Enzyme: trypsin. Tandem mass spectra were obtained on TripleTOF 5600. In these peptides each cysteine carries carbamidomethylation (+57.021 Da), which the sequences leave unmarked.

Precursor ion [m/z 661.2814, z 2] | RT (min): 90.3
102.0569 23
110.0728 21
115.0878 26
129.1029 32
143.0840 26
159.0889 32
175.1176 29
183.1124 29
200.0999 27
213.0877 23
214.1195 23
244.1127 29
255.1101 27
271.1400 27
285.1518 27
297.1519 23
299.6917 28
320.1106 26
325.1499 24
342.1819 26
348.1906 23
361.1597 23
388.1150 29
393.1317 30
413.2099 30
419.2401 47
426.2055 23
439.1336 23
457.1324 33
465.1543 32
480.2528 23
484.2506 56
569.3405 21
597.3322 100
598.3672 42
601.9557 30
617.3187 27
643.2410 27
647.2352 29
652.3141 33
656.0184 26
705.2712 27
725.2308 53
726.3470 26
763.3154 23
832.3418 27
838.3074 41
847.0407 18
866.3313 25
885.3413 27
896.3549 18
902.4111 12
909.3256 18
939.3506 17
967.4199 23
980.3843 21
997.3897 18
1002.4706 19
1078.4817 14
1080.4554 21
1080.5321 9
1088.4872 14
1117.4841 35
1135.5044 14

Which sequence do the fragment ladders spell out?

The precursor's neutral mass is 1320.548 Da, given m/z 661.2814 and charge 2+.

Take water plus a proton (19.018) as the start and read the y series from the C-terminus:
y ion 320.1106: +301.0928 = a gap, perhaps D + W
y ion 725.2308: +405.1202 = a gap, left open
y ion 838.3074: +113.0766 = L/I
y ion 980.3843: +142.0769 = a gap consistent with A + A
What remains between the final y ion and the whole peptide (MH+)? 341.17 = a gap, left open

Reading from the N-terminal end, the b series starts at a proton (1.007):
b2 143.0840: +142.0767 = a gap consistent with A + A
b3 214.1195: +71.0355 = A
b4 342.1819: +128.0624 = Q
b5 413.2099: +71.0280 = A
b6 484.2506: +71.0407 = A
b7 597.3322: +113.0816 = L/I
b ion 1002.4706: +405.1384 = a gap, left open
b ion 1117.4841: +115.0135 = D
Step from the final b ion to the whole peptide (MH+ - H2O): 186.06 = a gap, perhaps W, or A + D, or E + G

Sequence with mass gaps: [142.0767 Da]AQAAL[405.1384 Da]D[186.06 Da]. Each L may be isoleucine.

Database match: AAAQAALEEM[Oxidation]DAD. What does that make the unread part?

AA accounts for the 142.0767 gap (calc. 142.074).
EEM[Oxidation] accounts for the 405.1384 gap (calc. 405.121).
AD accounts for the 186.06 gap (calc. 186.064).
Its calculated mass is 1320.550 Da, and the precursor gives 1320.548.

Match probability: 99%
Marked peaks:
115.09  a2
143.08  b2
214.12  b3
271.14  int. AAQ
320.11  y3
325.15  b4-NH3
342.18  b4
413.21  b5
484.25  b6
569.34  a7
597.33  b7
725.23  y6
838.31  y7
980.38  y9
1002.47  b10
1117.48  b11